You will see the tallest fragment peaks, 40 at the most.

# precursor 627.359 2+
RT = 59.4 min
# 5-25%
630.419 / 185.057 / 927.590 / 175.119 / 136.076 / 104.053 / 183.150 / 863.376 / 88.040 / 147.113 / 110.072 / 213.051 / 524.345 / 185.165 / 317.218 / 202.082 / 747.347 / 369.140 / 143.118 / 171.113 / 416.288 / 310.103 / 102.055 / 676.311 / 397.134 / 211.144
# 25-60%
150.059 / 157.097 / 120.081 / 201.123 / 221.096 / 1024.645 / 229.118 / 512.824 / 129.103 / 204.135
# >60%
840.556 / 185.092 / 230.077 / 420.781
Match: DNPSPLTIVLGK (0.99)
Molecular formula: C56H96N14O18
Explained intensity: 64%
Bonds covered: 8 of 11
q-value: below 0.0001
From protein: DNA translocase FtsK (GPY51_00395, A0A6L9JER3)
Protein positions: 758-769
Protein's organism: Photorhabdus laumondii
Precursor neutral mass: 1252.703 Da
Matched peaks:
ion	m/z
a1	88.040
y1-H2O	129.103
internal-LG-CO	143.118
y1	147.113
internal-PS-CO	157.097
internal-LG	171.113
internal-PL-CO	183.150
internal-PS	185.092
a2	202.082
y2	204.135
internal-PL	211.144
b2-NH3	213.051
b2	230.077
b3-NH3	310.103
y3	317.218
b4-NH3	397.134
y4	416.288
y8++	420.781
y10++	512.824
internal-PLTIV	524.345
y6	630.419
y8	840.556
y9	927.590
y10	1024.645

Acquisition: Sample origin: Photorhabdus laumondii. The protease used was trypsin. The experiment used Q Exactive as its mass spectrometer.